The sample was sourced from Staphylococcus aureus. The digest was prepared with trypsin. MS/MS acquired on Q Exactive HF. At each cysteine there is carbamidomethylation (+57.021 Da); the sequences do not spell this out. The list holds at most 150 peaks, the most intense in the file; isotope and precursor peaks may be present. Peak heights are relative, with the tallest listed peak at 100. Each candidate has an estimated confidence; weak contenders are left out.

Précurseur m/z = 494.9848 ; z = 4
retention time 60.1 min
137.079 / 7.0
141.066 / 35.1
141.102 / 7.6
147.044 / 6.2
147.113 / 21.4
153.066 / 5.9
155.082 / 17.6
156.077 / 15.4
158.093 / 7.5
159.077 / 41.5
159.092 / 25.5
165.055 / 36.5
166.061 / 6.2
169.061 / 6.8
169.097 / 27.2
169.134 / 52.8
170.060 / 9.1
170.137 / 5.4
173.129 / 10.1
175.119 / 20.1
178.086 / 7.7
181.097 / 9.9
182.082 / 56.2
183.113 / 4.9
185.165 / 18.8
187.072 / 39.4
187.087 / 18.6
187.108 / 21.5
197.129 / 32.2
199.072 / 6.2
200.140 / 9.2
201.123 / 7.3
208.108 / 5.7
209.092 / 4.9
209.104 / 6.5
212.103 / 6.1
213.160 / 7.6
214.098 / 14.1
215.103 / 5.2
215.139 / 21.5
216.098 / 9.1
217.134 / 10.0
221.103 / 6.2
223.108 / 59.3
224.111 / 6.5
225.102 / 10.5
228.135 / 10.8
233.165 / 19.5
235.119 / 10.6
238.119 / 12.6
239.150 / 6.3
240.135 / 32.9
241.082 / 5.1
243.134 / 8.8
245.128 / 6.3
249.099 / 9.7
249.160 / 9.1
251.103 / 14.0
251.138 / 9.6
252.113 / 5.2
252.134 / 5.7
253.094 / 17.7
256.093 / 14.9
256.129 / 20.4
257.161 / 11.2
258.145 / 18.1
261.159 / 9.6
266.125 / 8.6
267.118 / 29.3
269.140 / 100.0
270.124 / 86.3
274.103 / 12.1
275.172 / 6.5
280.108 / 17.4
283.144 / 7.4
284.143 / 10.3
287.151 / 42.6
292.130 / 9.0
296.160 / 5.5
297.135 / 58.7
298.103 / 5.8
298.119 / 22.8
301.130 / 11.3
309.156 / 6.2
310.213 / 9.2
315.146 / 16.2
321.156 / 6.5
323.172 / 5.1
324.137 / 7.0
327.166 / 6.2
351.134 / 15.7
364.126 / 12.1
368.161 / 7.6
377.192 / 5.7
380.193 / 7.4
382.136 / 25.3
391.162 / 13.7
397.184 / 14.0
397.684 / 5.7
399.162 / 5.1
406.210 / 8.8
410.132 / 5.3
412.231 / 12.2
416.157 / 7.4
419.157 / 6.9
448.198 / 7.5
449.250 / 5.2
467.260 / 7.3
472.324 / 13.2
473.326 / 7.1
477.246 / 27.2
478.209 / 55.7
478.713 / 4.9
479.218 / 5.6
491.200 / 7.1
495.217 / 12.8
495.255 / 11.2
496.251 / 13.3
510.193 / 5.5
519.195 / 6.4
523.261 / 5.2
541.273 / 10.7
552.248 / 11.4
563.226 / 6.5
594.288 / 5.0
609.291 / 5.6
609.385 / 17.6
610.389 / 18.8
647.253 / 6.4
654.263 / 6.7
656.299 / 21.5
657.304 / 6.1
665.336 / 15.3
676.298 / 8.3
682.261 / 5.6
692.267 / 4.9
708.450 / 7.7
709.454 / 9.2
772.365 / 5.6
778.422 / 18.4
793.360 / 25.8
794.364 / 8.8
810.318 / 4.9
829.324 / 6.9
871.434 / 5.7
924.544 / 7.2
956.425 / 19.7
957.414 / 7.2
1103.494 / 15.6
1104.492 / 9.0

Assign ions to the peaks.
y1 +K 147.113; y2 +Q 275.172; y3 +H 412.231; y4 +E 541.273; y4^3 181.097; y5 +D 656.299; y6 +H 793.360; y6^2 397.184; y7 +Y 956.425; y8 +F 1103.494; y8^2 552.248; b2 +GE 187.072; b3 +S 274.103; y2-18 257.161; y2-17 258.145; y4-18 523.261; b2-18 169.061; b3-18 256.093; b4-18 419.157; a2 159.077; y6^2 M+1 397.684; y5 M+1 657.304; y6 M+1 794.364; y8 M+1 1104.492

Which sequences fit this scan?
- GESYQPVIFYHDEHQK (99%)

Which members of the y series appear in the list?
y1, y2, y3, y4, y5, y6, y7 and y8.

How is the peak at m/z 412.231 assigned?
m/z 412.231 is due to y3, that is, the last 3 residues (HQK), charge 1+.

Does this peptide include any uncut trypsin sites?
No.